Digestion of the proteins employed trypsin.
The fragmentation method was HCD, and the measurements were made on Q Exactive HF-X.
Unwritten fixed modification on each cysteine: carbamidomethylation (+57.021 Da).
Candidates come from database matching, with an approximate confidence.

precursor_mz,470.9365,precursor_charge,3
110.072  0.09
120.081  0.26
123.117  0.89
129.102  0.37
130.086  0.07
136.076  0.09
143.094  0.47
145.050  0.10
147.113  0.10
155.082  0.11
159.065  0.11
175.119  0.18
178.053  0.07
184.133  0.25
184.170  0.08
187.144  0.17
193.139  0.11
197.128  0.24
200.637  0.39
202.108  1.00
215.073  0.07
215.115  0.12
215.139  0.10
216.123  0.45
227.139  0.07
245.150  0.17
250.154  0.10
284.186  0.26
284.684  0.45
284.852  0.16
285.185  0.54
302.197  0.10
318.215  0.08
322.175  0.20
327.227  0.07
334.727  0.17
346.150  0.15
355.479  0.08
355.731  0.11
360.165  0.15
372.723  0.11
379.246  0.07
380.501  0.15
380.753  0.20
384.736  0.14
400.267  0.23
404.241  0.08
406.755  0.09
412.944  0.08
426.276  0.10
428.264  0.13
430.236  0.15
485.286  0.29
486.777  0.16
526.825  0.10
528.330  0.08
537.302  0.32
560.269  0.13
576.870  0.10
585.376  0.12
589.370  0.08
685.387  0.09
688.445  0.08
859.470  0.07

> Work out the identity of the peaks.
y1 175.119, a2 197.128, y3++ 200.637, y6++ 372.723, y3 400.267, y7++ 430.236, y8++ 486.777, y9++ 537.302, y7 859.470

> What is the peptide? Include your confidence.
[Gln->pyro-Glu]-QLLTLDTKDPKR
Estimated probability: 99%
Not ruled out: none